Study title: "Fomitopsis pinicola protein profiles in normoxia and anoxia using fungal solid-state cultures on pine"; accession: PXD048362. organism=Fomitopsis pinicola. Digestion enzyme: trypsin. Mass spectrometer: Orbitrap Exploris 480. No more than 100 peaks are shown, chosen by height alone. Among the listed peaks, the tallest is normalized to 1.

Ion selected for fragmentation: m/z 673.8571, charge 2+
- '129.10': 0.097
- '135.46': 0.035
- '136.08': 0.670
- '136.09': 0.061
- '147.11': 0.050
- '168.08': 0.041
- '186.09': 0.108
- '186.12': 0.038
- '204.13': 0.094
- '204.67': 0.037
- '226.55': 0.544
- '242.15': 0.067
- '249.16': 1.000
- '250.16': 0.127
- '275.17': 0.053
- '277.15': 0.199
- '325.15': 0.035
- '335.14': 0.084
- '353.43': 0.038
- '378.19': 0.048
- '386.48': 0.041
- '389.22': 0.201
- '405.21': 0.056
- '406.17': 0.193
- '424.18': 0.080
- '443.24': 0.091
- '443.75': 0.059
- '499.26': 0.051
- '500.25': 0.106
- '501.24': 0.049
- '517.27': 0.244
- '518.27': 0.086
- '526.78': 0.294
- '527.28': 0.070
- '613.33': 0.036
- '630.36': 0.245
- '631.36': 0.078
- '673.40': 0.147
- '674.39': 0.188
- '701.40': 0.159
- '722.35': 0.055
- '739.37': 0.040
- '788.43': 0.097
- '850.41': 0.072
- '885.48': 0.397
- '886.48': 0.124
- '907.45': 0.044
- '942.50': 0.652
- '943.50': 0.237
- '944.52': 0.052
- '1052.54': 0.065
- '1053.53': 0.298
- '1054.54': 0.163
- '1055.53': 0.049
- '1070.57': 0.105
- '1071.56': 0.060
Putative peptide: YIQGPSAIQNAGK (very high, 99%)
Calculated mass: 1345.6990 Da
Error: +0.5 ppm
Matched intensity: 76%
Protein: Alcohol dehydrogenase iron-type/glycerol dehydrogenase GldA domain-containing protein (FOMPIDRAFT_1024639, S8FJF4)
Residues: 18-30
Measured neutral mass: 1345.700 Da
Matched peaks: 129.10: y1-H2O; 136.08: Imm-Y; 147.11: y1; 186.09: int. QG; 186.12: y2-H2O; 204.13: y2; 242.15: int. IQ; 249.16: a2; 250.16: a2 isotope; 275.17: y3; 277.15: b2; 389.22: y4; 405.21: b3; 443.24: y9++; 443.75: y9++ isotope; 500.25: y5-NH3; 517.27: y5; 518.27: y5 isotope; 526.78: y11-H2O++; 527.28: y11-H2O++ isotope; 613.33: y6-NH3; 630.36: y6; 631.36: y6 isotope; 701.40: y7; 788.43: y8; 885.48: y9; 886.48: y9 isotope; 942.50: y10; 943.50: y10 isotope; 1052.54: y11-H2O; 1053.53: y11-NH3; 1054.54: y11-NH3 isotope; 1070.57: y11; 1071.56: y11 isotope